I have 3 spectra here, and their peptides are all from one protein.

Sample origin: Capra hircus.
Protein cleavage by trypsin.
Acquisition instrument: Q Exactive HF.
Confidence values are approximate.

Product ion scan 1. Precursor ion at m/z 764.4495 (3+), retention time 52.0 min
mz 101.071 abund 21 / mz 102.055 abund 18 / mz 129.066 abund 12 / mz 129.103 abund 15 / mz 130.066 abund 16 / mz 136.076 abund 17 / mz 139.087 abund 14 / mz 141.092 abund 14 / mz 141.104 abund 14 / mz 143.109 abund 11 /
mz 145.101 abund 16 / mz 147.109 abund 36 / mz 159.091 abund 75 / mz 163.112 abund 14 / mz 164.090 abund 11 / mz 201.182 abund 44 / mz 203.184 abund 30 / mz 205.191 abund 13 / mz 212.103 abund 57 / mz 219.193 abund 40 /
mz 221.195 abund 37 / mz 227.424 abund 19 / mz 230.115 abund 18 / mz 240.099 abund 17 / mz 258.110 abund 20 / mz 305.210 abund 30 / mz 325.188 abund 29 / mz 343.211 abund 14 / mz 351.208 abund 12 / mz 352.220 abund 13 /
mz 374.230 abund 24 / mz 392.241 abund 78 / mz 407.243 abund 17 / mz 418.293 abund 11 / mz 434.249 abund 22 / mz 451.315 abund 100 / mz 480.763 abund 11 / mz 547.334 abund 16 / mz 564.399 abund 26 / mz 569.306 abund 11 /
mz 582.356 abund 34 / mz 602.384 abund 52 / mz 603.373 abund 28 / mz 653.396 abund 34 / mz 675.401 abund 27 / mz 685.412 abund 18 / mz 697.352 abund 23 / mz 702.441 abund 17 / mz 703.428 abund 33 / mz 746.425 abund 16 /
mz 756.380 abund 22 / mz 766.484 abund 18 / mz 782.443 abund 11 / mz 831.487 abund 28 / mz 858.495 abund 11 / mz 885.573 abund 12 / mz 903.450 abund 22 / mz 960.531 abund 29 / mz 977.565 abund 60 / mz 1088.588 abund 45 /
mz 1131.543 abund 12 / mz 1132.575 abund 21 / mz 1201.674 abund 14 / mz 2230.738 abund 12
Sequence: [iTRAQ8plex]-SPLTQEQLIPNLAMK[iTRAQ8plex] 90%
Identified fragments: y1 at 451.315; b1 at 392.241; y6 at 977.565; b3 at 602.384; b7 at 1088.588; y2 at 582.356; y3 at 653.396; b4 at 703.428; tag ion at 305.210; IPN internal at 325.188; b6 at 960.531; b5 at 831.487; PLTQEQ internal at 697.352; imm. Q at 101.071; y4 at 766.484; imm. E at 102.055; b4-H2O at 685.412; b8 at 1201.674

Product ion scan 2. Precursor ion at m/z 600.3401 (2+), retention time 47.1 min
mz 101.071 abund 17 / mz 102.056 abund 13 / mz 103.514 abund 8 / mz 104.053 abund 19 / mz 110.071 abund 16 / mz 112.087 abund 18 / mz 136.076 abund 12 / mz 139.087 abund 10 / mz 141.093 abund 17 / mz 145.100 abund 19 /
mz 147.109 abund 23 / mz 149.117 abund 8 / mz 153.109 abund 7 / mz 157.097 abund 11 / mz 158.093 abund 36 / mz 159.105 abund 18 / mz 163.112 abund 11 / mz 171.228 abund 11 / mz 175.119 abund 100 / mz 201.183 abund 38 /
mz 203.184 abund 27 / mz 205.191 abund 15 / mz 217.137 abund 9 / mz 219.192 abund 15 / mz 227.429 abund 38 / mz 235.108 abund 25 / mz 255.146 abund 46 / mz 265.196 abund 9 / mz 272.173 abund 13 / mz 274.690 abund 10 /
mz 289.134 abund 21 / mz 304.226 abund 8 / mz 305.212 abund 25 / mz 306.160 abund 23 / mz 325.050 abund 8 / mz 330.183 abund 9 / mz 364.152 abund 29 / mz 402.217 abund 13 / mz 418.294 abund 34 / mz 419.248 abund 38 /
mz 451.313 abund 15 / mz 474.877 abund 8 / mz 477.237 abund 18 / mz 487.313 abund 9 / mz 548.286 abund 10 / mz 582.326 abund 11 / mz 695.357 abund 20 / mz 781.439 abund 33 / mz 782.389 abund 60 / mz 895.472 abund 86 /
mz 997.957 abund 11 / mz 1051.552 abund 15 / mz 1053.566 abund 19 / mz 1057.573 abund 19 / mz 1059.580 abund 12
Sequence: [iTRAQ8plex]-ISFELMR 99%
Identified fragments: y1 at 175.119; y6 at 782.389; y3 at 419.248; y1-NH3 at 158.093; b1 at 418.294; b4 at 781.439; SFE internal at 364.152; tag ion at 305.212; y2 at 306.160; y2-NH3 at 289.134; y5 at 695.357; imm. M at 104.053; imm. R-NH3 at 112.087; SFEL internal at 477.237; y3-NH3 at 402.217; imm. E at 102.056; y4 at 548.286; b2-H2O at 487.313

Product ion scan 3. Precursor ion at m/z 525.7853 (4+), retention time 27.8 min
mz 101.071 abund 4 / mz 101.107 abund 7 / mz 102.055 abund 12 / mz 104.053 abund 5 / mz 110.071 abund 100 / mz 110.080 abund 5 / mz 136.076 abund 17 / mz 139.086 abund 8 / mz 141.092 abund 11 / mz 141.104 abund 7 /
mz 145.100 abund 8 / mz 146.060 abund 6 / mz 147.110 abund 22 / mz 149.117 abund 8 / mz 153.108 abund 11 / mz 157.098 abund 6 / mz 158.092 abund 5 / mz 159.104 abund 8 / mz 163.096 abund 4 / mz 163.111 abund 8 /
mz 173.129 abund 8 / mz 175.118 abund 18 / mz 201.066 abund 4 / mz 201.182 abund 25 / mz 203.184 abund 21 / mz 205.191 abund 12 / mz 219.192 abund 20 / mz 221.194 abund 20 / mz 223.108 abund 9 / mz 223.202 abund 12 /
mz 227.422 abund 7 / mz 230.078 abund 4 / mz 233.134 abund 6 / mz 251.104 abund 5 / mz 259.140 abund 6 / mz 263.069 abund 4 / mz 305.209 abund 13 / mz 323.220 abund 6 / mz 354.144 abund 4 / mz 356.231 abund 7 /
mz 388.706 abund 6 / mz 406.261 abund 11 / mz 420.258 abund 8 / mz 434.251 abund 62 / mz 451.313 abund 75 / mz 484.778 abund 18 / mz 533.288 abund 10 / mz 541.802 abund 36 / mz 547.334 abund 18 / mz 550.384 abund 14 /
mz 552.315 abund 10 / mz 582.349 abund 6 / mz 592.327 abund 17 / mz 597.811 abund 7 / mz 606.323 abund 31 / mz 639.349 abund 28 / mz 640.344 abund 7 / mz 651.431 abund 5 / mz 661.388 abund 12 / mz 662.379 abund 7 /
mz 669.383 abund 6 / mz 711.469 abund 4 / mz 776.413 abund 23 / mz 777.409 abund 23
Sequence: [iTRAQ8plex]-RIHQENELHSYLTR 99%
Identified fragments: imm. H at 110.071; b6++ at 541.802; b7++ at 606.323; y5 at 639.349; y6 at 776.413; b5++ at 484.778; y1 at 175.118; imm. Y at 136.076; imm. E at 102.055; y4 at 552.315; b6-NH3++ at 533.288; b4++ at 420.258; b3++ at 356.231; b7-NH3++ at 597.811; y6++ at 388.706; y2-NH3 at 259.140; y1-NH3 at 158.092; imm. Q at 101.071; b3 at 711.469

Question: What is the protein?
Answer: E3 ubiquitin-protein ligase CHIP (STUB1, A0A452E6Z8).

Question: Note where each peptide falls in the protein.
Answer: RIHQENELHSYLTR (154-167), ISFELMR (235-241), SPLTQEQLIPNLAMK (273-287).

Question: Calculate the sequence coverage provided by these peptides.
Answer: Residue count: 36 covered of 303 total (12%).